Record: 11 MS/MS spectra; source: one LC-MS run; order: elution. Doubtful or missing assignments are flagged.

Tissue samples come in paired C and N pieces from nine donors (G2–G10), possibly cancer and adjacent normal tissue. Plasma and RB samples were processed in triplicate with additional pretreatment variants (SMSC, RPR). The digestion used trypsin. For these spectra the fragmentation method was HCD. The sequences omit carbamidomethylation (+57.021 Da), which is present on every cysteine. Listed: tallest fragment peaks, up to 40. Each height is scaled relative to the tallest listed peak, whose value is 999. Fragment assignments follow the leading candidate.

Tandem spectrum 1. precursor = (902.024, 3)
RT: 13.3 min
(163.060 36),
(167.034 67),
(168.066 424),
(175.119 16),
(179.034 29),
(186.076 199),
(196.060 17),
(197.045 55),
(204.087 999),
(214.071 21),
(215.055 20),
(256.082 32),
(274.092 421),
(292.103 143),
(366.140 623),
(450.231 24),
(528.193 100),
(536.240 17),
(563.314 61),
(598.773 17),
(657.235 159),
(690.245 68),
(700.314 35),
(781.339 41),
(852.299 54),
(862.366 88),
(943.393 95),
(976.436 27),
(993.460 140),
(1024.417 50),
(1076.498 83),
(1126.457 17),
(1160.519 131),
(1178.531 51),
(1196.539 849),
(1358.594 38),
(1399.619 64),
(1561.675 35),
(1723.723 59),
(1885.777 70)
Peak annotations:
oxonium HexNAc-2H2O	168.066
y1	175.119
oxonium HexNAc-H2O	186.076
oxonium HexNAc	204.087
oxonium NeuAc-H2O	274.092
oxonium NeuAc	292.103
oxonium HexHexNAc	366.140
y4	450.231
oxonium Hex2HexNAc	528.193
y5	563.314
Y1^2+	598.773
oxonium HexHexNAcNeuAc	657.235
Y2^2+	700.314
Y3^2+	781.339
Y4^2+	862.366
Y5^2+	943.393
Y0	993.460
Y1	1196.539
Y2	1399.619
Y3	1561.675
Y4	1723.723
Y5	1885.777
Best hit: N[Glycan:HexNAc3Hex5NeuAc1]NSDISSTR (prob. 0.90)
Theoretical neutral mass: 2703.0500 Da; Matched intensity: 85%

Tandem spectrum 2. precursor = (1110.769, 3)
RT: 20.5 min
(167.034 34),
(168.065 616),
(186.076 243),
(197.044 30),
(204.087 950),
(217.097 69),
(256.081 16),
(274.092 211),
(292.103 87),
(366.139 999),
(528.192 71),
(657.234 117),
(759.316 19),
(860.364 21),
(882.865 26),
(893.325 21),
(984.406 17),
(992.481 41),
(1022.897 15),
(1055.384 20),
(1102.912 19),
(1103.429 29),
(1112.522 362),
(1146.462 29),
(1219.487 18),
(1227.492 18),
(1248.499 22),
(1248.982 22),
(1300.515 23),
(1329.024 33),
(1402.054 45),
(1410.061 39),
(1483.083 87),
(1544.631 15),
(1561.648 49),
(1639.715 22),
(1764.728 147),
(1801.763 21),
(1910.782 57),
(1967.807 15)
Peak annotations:
oxonium HexNAc-2H2O	168.065
oxonium HexNAc-H2O	186.076
oxonium HexNAc	204.087
oxonium HexHexNAc	366.139
oxonium Hex2HexNAc	528.192
y6	759.316
y7	860.364
Y1^2+	882.865
Y2^2+	984.406
y9	1103.429
Y4^2+	1146.462
b10	1227.492
Y0	1561.648
Y1	1764.728
Y1+Fuc	1910.782
Y2	1967.807
Best hit: ISEENETTCYMGK carrying about 1769 Da of N-glycan of unsettled composition (prob. 0.90)

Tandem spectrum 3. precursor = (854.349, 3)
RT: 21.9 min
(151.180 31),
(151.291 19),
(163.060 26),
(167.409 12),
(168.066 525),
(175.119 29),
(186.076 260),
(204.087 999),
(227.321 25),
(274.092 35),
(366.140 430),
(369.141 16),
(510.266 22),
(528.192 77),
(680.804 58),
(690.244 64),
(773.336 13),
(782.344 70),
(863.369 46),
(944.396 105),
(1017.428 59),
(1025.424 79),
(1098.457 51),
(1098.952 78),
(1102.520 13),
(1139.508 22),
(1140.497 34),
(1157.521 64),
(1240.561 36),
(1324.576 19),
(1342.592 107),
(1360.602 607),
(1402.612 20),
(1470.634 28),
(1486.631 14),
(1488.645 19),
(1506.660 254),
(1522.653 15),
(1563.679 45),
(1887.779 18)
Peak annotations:
oxonium HexNAc-2H2O	168.066
y1	175.119
oxonium HexNAc-H2O	186.076
oxonium HexNAc	204.087
oxonium HexHexNAc	366.140
b3-18	369.141
y4	510.266
oxonium Hex2HexNAc	528.192
Y1^2+	680.804
Y2^2+	782.344
Y3^2+	863.369
Y4^2+	944.396
Y5^2+	1025.424
Y0	1157.521
Y1	1360.602
Y1+Fuc	1506.660
Y2	1563.679
Y4	1887.779
Best hit: EEQFN[Glycan:HexNAc3Hex4Fuc1]STFR (prob. 0.90)
Theoretical neutral mass: 2560.0222 Da; Matched intensity: 83%

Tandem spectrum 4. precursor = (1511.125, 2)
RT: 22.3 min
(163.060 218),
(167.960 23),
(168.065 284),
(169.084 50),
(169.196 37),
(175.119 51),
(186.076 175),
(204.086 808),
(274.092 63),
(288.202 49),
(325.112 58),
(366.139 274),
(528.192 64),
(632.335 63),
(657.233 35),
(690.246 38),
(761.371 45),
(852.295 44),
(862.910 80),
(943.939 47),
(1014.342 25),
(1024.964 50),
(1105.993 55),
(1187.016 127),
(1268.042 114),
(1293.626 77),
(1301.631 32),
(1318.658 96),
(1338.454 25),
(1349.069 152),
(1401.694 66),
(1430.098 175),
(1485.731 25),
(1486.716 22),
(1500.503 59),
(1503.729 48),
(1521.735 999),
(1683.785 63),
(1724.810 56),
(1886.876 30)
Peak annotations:
oxonium HexNAc-2H2O	168.065
y1	175.119
oxonium HexNAc-H2O	186.076
oxonium HexNAc	204.086
y2	288.202
oxonium HexHexNAc	366.139
oxonium Hex2HexNAc	528.192
y5	632.335
Y1^2+	761.371
Y2^2+	862.910
Y3^2+	943.939
Y4^2+	1024.964
Y5^2+	1105.993
Y0	1318.658
Y1	1521.735
Y2	1724.810
Y3	1886.876
Best hit: IDSTGNVTNELR carrying about 1703 Da of N-glycan of unsettled composition (prob. 0.90)

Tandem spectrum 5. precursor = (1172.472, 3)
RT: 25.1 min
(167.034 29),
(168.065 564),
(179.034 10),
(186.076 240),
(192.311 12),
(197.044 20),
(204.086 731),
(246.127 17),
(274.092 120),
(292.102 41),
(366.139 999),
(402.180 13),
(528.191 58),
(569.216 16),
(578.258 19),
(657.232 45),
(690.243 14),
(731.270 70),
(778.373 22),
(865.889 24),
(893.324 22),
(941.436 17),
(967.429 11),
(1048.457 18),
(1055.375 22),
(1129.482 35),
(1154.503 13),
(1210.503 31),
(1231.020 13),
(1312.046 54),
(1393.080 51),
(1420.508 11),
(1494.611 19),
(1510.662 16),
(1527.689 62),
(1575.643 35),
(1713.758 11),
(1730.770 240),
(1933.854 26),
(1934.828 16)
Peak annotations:
oxonium HexNAc-2H2O	168.065
oxonium HexNAc-H2O	186.076
oxonium HexNAc	204.086
a2	246.127
oxonium HexHexNAc	366.139
b3	402.180
oxonium Hex2HexNAc	528.191
y5	578.258
y7	778.373
Y1^2+	865.889
y8	941.436
Y2^2+	967.429
Y3^2+	1048.457
Y4^2+	1129.482
Y0	1527.689
Y1	1730.770
Y2	1933.854
Best hit: CIQANYSLMENGK plus an N-glycan near 1988 Da; its composition is open (prob. 0.90)

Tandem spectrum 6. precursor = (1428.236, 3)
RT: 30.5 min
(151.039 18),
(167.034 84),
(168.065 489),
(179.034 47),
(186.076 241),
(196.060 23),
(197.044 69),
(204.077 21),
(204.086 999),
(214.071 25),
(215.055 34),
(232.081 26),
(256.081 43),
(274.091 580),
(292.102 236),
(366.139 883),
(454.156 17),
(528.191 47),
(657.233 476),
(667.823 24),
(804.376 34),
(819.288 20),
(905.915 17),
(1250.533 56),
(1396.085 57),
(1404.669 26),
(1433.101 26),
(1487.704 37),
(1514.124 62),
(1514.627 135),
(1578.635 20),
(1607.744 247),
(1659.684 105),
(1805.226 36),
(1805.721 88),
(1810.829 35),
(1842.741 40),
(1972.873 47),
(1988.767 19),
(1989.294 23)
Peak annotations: no ion series assigned
Best hit: unidentified

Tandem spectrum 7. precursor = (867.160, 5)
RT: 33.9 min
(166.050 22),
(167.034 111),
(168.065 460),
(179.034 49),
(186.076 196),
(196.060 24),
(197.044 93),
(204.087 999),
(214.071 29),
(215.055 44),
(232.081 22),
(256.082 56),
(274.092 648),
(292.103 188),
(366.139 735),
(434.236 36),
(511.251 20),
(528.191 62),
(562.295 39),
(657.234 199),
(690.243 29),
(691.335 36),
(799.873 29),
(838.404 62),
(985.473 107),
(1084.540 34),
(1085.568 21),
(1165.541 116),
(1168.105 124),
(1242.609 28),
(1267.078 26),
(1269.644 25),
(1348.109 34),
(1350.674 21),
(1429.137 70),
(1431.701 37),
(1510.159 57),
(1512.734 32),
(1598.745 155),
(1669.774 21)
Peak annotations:
oxonium HexNAc-2H2O	168.065
oxonium HexNAc-H2O	186.076
oxonium HexNAc	204.087
oxonium NeuAc-H2O	274.092
oxonium NeuAc	292.103
oxonium HexHexNAc	366.139
y4	434.236
b5-18	511.251
oxonium Hex2HexNAc	528.191
y5	562.295
oxonium HexHexNAcNeuAc	657.234
y6	691.335
y15^2+	799.873
y7	838.404
y8	985.473
y9	1084.540
Y1^2+	1165.541
y11	1242.609
Y2^2+	1267.078
Y3^2+	1348.109
Y4^2+	1429.137
Y5^2+	1510.159
y15	1598.745
y16	1669.774
Best hit: EN[Glycan:HexNAc4Hex5NeuAc2]LTAPGSDSAVFFEQGTTR (prob. 0.90)
Theoretical neutral mass: 4330.7641 Da; Matched intensity: 85%

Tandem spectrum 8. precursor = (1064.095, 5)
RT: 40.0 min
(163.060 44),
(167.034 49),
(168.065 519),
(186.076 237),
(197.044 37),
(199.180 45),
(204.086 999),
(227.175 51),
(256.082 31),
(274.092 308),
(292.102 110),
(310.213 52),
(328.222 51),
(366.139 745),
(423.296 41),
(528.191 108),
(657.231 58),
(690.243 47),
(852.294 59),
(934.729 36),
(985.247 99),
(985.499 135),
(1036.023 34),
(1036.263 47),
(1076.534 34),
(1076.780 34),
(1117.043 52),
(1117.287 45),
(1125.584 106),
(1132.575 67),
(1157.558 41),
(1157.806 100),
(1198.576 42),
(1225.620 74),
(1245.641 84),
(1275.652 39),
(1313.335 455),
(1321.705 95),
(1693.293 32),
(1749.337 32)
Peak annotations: no ion series assigned
Best hit: not identified

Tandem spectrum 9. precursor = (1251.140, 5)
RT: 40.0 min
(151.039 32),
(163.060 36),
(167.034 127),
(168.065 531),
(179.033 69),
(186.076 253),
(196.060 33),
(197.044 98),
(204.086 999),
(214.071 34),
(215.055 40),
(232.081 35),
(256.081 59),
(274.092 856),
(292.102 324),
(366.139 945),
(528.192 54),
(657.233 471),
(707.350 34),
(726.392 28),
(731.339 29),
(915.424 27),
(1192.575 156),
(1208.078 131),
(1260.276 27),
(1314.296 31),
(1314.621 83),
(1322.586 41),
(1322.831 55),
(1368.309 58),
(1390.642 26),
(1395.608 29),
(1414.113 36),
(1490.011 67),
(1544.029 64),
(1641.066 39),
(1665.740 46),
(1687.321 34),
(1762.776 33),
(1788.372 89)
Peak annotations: no ion series assigned
Best hit: none found

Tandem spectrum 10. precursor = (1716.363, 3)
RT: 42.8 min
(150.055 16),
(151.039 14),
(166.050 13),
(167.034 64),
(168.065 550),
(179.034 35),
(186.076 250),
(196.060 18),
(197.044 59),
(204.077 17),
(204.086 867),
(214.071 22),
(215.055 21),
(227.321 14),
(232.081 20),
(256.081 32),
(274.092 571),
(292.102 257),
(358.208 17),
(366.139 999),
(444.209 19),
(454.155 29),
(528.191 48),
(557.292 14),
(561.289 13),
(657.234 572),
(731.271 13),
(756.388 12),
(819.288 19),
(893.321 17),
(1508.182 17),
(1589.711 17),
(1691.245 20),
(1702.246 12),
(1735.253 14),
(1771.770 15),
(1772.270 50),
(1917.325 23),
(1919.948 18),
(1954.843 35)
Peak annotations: no ion series assigned
Best hit: unassigned

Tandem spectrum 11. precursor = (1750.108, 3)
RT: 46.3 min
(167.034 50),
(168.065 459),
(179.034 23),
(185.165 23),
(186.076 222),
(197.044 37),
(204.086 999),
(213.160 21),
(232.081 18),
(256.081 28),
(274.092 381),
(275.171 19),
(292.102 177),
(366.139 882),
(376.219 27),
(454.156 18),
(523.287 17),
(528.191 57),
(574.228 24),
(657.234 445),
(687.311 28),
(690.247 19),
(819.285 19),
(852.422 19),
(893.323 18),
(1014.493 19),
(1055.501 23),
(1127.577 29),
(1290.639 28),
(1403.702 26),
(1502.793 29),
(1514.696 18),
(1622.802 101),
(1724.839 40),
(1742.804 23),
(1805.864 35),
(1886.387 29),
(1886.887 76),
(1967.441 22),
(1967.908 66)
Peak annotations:
oxonium HexNAc-2H2O	168.065
a2	185.165
oxonium HexNAc-H2O	186.076
oxonium HexNAc	204.086
b2	213.160
oxonium NeuAc-H2O	274.092
y3	275.171
oxonium NeuAc	292.102
oxonium HexHexNAc	366.139
y4	376.219
y5	523.287
oxonium Hex2HexNAc	528.191
int. PSGSMN	574.228
oxonium HexHexNAcNeuAc	657.234
y9	852.422
b10	1014.493
b11	1127.577
b12	1290.639
b14	1502.793
Y1^2+	1622.802
Y4^2+	1886.387
Y4^2+ isotope	1886.887
Best hit: IVLDPSGSMNIYLVLDGSDSIGASN[Glycan:HexNAc4Hex5NeuAc2]FTGAK as its M+2 isotope (prob. 0.90)
Theoretical neutral mass: 5245.2788 Da; Matched intensity: 89%